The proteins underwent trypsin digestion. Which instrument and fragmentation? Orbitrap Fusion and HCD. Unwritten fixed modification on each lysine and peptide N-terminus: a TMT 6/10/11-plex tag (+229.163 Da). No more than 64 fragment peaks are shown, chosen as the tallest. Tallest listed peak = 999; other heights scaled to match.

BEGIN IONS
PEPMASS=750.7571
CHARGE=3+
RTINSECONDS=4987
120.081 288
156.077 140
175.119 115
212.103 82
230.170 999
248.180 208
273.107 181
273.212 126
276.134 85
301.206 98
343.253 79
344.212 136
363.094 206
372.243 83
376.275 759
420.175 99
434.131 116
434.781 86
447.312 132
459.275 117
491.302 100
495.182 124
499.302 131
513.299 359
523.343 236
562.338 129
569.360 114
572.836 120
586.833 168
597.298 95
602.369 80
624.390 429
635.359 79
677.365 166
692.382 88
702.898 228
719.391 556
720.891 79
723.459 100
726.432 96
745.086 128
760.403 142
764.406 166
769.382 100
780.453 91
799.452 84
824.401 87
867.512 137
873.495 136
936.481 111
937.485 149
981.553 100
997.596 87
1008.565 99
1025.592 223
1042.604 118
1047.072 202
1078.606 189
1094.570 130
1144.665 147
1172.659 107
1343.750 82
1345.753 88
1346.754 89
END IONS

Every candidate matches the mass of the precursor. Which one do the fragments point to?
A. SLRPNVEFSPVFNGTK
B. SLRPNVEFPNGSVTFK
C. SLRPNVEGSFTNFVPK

Option B, SLRPNVEFPNGSVTFK. Matched b and y ions: 6 for A, 15 for B and 3 for C.

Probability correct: 0.99
Annotation:
F immonium 120.081
intact tag 230.170
y1 376.275
b7 2+ 513.299
y2 523.343
b3-NH3 569.360
b8 2+ 586.833
y3 624.390
b9 2+ 635.359
b10 2+ 692.382
b11 2+ 720.891
y4 723.459
prec-NH3 3+ 745.086
b12 2+ 764.406
b5-NH3 780.453
y6 867.512
y7 981.553
a7 997.596
b7-NH3 1008.565
b7 1025.592
y8 1078.606
a8 1144.665
b8 1172.659